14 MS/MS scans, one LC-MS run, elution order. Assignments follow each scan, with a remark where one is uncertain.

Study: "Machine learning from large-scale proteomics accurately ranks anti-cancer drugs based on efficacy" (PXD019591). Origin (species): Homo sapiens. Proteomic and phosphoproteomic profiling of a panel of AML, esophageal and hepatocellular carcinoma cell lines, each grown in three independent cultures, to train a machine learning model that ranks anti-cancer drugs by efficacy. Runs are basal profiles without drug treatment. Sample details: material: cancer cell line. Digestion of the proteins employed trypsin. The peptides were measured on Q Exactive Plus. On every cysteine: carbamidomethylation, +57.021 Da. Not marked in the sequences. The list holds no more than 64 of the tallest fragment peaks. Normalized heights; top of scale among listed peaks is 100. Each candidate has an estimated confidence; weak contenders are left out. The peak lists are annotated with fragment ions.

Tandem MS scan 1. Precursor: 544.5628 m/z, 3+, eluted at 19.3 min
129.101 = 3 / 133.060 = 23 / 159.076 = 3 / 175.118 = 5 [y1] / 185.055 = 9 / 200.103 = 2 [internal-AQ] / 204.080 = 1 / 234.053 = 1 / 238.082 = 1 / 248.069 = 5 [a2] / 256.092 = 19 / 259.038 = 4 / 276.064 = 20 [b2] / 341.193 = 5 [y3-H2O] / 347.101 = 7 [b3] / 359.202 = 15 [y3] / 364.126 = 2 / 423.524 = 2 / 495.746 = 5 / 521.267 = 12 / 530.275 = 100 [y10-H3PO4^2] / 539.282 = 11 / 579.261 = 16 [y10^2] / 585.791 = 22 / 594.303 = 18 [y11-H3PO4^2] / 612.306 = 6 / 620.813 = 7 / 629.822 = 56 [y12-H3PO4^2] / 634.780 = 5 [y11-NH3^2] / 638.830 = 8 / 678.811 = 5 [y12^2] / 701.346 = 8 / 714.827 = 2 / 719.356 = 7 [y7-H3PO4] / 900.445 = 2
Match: DCAQPSRPHGS(ph)PSR
Probability: 0.85

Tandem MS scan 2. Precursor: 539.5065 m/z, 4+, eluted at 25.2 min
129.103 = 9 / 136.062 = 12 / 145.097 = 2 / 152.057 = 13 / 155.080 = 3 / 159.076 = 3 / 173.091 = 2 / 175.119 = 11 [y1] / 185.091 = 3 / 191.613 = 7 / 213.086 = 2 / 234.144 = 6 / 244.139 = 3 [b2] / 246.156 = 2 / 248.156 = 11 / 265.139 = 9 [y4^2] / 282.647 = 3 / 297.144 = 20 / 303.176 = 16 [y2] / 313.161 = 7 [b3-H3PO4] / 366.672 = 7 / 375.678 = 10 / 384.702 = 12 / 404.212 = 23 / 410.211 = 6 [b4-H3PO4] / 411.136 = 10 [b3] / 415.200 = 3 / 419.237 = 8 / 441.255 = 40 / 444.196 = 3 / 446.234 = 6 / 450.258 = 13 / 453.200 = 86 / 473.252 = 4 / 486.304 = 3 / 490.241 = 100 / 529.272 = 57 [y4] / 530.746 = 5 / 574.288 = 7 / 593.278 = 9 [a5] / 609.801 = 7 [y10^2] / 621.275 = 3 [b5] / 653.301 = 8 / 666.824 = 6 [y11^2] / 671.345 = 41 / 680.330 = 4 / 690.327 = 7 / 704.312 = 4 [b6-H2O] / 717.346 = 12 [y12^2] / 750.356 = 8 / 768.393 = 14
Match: SRS(ph)PITTNHRPSPDPEQR
Probability: 0.95

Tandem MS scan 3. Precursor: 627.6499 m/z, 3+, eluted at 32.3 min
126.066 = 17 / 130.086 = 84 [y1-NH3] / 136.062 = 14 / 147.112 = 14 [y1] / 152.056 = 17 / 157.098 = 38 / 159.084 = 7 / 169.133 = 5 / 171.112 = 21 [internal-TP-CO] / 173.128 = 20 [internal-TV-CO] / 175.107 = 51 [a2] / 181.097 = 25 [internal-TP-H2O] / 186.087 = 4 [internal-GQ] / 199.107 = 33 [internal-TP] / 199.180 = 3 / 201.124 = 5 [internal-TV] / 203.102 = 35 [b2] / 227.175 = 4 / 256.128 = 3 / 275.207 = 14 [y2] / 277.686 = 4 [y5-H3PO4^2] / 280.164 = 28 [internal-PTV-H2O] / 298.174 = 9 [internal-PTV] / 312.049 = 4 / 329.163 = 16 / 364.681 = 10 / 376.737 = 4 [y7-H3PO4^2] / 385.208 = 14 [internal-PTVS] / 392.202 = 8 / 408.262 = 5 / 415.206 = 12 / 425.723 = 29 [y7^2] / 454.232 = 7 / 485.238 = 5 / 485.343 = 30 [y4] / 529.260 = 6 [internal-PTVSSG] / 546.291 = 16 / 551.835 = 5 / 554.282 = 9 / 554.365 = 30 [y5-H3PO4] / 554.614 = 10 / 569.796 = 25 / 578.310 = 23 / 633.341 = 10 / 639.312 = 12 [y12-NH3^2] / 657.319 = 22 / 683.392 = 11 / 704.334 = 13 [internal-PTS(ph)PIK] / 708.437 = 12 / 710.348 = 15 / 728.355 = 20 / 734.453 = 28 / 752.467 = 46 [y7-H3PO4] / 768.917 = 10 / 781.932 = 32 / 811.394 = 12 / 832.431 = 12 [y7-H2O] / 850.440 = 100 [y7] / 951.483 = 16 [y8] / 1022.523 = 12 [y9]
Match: TTPTVSSGQATPTS(ph)PIKK
Probability: 0.90

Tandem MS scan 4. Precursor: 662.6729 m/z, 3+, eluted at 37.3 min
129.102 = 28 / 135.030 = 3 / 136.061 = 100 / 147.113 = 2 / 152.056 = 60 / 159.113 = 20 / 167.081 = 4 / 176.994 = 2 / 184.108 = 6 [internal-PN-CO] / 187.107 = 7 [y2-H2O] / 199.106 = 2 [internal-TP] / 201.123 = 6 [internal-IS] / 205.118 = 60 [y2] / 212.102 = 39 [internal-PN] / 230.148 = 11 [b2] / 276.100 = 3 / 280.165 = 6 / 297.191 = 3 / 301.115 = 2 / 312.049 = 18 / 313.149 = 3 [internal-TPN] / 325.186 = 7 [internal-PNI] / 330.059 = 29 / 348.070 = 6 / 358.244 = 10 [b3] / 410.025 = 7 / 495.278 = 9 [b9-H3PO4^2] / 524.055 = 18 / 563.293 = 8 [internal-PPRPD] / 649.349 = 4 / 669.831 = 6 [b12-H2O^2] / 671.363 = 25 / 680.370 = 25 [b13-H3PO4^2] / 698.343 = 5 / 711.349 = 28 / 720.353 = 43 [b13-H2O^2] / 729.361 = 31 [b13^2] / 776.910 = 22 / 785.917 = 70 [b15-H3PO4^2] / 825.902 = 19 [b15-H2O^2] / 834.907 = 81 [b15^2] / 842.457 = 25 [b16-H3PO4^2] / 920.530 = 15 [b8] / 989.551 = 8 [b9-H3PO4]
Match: KTKPPRPDS(ph)PATTPNISV
Probability: 0.85

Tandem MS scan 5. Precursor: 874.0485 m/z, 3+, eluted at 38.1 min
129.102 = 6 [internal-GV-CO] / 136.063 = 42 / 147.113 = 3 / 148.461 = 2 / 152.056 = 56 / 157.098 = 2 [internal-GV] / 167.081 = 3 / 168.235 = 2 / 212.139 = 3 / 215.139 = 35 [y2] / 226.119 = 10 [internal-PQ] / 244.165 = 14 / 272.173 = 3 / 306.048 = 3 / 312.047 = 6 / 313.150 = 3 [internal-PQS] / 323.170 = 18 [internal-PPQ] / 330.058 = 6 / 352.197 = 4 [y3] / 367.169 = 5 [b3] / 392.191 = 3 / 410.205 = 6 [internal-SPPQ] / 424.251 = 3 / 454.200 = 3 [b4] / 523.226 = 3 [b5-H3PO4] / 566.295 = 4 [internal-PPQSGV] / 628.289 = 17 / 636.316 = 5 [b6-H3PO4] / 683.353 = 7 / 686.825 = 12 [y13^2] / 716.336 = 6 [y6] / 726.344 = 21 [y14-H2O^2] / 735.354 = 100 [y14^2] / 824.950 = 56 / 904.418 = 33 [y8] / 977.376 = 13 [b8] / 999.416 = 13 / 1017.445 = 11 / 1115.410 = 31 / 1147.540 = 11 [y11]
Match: TQHSS(ph)LDQSSPPQSGVSTSYNHPV
Probability: 0.70
Other candidates: TQHSSLDQSS(ph)PPQSGVSTSYNHPV [0.15]; TQHS(ph)SLDQSSPPQSGVSTSYNHPV [0.10]

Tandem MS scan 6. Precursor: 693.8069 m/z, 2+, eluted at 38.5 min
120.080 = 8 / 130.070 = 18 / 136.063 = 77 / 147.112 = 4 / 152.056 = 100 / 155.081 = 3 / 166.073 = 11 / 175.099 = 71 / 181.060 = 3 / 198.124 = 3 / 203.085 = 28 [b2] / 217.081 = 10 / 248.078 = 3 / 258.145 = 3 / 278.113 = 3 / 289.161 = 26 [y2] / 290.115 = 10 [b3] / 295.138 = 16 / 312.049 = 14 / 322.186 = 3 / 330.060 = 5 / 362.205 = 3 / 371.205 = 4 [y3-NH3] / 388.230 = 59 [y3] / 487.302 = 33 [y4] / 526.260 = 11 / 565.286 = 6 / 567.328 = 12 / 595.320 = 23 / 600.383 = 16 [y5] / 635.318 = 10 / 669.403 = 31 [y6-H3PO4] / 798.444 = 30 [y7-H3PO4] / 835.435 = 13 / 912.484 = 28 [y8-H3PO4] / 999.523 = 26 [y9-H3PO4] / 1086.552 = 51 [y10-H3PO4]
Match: MASSNES(ph)LVVNR
Probability: 0.99

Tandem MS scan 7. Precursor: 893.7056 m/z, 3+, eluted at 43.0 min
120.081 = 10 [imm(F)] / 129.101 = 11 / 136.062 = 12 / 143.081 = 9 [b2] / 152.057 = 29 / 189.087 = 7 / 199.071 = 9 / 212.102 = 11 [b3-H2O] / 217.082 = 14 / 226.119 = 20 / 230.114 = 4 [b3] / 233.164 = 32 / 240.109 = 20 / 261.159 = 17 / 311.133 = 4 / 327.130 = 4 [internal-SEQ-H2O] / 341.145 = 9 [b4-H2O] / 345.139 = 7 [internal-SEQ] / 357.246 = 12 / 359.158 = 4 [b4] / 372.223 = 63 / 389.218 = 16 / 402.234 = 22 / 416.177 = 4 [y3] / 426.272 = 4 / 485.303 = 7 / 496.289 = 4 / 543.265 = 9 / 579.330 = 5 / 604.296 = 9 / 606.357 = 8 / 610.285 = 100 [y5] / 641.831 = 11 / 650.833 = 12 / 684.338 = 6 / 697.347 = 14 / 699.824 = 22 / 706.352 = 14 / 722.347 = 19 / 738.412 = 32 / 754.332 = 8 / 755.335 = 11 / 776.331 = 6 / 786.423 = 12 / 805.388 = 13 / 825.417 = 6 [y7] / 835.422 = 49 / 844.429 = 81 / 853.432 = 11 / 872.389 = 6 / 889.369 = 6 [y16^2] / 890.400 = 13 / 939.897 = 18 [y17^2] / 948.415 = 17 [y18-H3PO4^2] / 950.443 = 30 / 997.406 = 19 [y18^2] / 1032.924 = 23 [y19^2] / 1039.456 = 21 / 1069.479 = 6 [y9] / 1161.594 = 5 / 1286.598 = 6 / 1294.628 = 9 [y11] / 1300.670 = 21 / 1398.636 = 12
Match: AASEQQADTSGGDS(ph)PKDESKPPFSY
Probability: 0.80
Other candidates: AASEQQADTS(ph)GGDSPKDESKPPFSY [0.15]

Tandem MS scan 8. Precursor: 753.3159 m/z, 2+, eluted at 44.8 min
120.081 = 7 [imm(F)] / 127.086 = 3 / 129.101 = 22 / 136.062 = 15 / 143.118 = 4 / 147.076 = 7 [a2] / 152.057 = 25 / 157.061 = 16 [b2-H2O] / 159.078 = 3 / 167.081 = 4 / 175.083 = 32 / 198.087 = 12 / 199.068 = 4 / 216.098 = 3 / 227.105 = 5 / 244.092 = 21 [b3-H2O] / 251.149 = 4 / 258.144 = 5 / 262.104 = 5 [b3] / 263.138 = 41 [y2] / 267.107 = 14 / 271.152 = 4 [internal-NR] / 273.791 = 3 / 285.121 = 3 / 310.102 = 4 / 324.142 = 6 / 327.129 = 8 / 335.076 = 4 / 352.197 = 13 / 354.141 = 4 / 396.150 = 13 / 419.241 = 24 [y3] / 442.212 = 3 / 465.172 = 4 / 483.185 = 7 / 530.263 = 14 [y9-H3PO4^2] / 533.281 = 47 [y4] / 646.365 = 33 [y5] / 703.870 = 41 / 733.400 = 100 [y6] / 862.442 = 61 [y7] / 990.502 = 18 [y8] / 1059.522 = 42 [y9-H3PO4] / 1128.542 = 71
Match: SSSSS(ph)QESLNRPF
Probability: 0.95

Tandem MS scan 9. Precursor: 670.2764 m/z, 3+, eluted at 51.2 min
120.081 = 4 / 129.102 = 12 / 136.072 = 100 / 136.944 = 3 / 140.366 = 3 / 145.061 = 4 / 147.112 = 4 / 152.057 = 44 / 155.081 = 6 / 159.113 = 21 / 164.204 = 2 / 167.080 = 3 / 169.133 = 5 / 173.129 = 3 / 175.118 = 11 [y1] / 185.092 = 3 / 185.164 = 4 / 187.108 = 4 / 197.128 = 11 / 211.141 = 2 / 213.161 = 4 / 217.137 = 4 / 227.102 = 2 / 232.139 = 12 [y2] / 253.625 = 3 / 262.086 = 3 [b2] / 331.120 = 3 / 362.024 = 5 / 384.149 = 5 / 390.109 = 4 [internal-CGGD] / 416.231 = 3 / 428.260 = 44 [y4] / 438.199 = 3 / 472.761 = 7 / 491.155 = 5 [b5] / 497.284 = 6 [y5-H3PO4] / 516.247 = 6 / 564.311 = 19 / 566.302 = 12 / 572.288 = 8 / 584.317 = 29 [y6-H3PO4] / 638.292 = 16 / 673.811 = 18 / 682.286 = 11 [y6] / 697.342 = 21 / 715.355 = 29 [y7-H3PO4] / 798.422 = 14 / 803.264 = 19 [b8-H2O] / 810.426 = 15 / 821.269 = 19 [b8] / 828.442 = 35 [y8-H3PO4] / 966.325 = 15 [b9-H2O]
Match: TCGGDSDQYVLMSS(ph)PVGR
Probability: 0.90
Other candidates: TCGGDSDQYVLMS(ph)SPVGR [0.05]

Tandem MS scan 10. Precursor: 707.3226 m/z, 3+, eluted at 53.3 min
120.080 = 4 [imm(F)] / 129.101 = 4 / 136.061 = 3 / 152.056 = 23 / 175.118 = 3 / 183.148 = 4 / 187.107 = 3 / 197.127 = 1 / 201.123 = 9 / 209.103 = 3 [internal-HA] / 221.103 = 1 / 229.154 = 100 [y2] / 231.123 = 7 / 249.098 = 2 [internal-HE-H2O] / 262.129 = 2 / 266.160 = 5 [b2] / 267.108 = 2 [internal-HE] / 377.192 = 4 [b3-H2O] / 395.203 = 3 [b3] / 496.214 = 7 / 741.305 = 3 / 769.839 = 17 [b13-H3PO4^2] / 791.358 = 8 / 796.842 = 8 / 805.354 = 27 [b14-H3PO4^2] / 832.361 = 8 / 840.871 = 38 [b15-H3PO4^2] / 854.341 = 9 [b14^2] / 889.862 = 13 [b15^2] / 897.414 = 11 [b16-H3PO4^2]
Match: KHEFMSDTNLS(ph)EHAAIPL
Probability: 0.55
Other candidates: KHEFMS(ph)DTNLSEHAAIPL [0.20]; KHEFMSDT(ph)NLSEHAAIPL [0.10]

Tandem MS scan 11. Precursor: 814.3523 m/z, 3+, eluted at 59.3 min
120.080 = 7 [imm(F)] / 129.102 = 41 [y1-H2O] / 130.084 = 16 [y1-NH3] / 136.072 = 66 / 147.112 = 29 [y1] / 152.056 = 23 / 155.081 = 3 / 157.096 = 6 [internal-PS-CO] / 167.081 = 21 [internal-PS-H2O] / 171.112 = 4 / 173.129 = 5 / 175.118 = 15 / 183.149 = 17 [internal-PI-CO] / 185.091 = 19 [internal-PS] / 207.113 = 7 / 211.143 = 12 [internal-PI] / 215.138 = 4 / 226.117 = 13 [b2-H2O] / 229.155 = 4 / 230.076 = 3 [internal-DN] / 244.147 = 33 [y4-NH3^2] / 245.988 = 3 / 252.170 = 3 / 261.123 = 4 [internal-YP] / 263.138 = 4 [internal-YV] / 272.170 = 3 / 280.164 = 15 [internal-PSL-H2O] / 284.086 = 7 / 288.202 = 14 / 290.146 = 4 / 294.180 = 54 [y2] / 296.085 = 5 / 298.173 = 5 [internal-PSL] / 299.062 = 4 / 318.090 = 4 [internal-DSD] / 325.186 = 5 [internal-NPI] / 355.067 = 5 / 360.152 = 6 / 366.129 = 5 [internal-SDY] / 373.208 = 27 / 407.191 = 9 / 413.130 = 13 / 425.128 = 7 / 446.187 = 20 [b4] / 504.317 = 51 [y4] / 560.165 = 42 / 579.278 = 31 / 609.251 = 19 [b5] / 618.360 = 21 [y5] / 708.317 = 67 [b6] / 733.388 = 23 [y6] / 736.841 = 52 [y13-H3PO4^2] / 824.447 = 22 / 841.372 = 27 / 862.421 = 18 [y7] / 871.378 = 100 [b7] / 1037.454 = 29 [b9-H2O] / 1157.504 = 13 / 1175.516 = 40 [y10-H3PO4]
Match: KDSDYVYPSLES(ph)DEDNPIFK
Probability: 0.90
Other candidates: KDSDYVYPS(ph)LESDEDNPIFK [0.10]

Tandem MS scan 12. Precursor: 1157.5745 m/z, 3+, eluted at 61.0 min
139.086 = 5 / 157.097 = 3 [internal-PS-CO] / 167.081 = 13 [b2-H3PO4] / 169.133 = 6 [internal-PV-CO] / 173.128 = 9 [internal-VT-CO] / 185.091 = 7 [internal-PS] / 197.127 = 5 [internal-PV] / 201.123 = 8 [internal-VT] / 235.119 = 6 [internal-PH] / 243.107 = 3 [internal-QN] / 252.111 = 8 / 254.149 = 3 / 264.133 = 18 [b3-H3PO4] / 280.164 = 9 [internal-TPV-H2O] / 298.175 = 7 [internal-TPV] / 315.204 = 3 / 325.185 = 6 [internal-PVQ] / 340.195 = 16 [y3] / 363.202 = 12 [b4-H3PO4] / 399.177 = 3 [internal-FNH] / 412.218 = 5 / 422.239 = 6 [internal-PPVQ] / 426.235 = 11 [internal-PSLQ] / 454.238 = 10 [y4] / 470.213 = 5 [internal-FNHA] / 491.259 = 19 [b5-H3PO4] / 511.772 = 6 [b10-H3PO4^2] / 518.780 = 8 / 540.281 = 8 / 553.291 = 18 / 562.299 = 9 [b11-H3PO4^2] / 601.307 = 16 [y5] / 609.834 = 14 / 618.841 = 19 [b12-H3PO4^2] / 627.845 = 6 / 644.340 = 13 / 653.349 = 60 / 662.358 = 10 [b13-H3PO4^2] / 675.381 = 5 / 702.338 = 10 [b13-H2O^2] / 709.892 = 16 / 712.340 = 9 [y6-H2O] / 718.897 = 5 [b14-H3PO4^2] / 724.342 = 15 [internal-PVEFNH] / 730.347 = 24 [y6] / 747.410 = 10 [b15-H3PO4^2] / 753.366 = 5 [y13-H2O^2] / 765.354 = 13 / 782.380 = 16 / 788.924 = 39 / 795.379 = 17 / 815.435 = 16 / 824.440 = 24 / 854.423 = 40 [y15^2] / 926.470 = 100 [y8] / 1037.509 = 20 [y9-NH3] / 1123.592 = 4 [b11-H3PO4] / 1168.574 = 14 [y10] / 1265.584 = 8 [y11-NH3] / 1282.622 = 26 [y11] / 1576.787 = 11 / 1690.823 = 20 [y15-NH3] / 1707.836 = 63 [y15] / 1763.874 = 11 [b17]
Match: S(ph)PPVQPHTPVTISLGTAPSLQNNQPVEFNHAI
Probability: 0.85
Other candidates: SPPVQPHT(ph)PVTISLGTAPSLQNNQPVEFNHAI [0.15]

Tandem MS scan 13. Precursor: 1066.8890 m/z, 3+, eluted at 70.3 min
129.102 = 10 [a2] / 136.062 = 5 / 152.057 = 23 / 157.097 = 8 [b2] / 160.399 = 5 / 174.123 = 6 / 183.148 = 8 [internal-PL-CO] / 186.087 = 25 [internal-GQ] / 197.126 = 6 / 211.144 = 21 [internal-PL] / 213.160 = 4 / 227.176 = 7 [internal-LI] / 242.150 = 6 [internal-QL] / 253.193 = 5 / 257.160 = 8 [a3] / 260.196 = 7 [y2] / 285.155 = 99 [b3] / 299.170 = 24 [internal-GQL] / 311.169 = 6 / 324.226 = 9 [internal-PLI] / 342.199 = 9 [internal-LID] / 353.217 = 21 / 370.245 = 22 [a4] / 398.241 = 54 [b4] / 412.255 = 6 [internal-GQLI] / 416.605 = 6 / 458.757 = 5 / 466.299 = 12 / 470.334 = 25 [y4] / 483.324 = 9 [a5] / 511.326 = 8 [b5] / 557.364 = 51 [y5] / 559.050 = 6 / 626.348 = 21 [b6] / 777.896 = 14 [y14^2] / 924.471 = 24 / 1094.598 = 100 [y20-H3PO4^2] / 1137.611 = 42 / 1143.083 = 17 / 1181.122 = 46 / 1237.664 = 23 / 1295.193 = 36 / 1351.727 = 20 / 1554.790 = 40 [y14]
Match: VGQLIDLSSPLIQLS(ph)PEADKENVDSPLLK
Probability: 0.85

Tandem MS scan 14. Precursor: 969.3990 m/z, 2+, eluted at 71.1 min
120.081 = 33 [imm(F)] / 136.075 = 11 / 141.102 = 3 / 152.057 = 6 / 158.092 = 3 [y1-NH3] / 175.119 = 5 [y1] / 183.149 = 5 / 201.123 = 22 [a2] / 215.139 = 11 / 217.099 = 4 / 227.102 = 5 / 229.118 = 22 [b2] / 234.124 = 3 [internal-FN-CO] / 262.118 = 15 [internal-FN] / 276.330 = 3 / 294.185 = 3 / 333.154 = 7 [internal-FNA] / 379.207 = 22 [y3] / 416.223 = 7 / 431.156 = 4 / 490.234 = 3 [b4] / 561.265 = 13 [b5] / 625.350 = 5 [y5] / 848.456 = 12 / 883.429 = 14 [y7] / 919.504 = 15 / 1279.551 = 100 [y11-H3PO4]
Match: DIFNAPS(ph)DDEEFVGFR
Probability: 0.90